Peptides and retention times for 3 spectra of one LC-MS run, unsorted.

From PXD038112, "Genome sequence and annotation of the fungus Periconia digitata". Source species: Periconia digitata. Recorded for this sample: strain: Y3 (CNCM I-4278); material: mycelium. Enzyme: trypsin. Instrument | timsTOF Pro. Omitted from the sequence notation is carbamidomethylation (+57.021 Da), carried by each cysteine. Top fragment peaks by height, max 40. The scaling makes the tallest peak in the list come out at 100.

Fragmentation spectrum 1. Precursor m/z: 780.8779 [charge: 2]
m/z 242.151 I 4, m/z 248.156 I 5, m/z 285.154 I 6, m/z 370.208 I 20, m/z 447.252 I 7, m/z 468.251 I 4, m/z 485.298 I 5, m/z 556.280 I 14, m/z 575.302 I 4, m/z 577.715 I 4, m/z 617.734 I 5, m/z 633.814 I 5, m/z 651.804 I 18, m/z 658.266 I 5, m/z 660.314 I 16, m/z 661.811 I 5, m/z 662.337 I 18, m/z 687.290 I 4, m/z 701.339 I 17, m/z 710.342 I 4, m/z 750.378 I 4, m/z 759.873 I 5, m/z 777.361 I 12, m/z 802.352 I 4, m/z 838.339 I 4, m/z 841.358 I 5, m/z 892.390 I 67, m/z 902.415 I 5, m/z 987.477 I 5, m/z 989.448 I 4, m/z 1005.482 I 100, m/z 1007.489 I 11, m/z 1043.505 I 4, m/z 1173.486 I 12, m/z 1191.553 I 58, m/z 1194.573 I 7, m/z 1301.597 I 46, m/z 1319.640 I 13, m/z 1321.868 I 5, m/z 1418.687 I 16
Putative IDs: {"[+43.0058]-VVQWLDDSQQATK": "90%"}
Fragment ions: 242.151 b2; 248.156 y2; 370.208 b3; 447.252 y4; 556.280 b4; 575.302 y5; 651.804 y11-NH3++; 660.314 y11++; 662.337 y6; 701.339 y12-NH3++; 777.361 y7; 892.390 y8; 987.477 y9-H2O; 1005.482 y9; 1191.553 y10; 1301.597 y11-H2O; 1319.640 y11; 1418.687 y12
RT: 38.7 min

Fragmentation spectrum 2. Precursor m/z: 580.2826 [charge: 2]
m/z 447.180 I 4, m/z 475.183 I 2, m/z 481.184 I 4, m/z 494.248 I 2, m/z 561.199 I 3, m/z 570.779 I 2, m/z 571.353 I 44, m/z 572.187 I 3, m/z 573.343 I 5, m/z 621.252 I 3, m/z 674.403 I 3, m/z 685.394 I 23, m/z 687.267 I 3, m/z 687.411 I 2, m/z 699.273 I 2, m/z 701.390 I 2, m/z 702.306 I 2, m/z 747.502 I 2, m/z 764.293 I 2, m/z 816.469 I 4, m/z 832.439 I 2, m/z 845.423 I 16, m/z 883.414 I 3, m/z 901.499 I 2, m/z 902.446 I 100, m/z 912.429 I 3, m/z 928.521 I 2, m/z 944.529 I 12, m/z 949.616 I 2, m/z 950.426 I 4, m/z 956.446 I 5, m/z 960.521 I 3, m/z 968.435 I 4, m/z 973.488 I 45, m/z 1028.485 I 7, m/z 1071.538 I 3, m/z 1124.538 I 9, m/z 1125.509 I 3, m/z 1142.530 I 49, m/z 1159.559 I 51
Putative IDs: {"WAGCNPTVVR": "99%"}
Fragment ions: 571.353 y5; 572.187 b5-NH3; 685.394 y6; 845.423 y7; 902.446 y8; 956.446 y9-NH3; 968.435 b9-NH3; 973.488 y9; 1159.559 prec
RT: 16.3 min

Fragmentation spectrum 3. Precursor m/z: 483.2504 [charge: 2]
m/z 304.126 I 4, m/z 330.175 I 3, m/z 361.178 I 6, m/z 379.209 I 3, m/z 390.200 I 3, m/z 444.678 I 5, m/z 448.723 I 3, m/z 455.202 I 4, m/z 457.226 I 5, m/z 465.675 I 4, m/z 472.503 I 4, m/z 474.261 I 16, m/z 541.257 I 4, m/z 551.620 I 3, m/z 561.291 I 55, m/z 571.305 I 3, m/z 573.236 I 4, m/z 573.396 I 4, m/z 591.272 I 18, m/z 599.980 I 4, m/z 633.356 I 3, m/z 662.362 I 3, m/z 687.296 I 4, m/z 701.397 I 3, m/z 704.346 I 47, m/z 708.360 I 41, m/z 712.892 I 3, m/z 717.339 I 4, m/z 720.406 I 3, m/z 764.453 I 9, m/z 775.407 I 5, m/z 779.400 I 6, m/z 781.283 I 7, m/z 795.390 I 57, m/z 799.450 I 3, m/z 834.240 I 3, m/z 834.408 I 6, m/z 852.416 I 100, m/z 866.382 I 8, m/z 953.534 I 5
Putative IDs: {"LGSFSLEGR": "99%"}
Fragment ions: 361.178 y3; 474.261 y4; 561.291 y5; 708.360 y6; 795.390 y7; 834.408 y8-H2O; 852.416 y8
RT: 22.9 min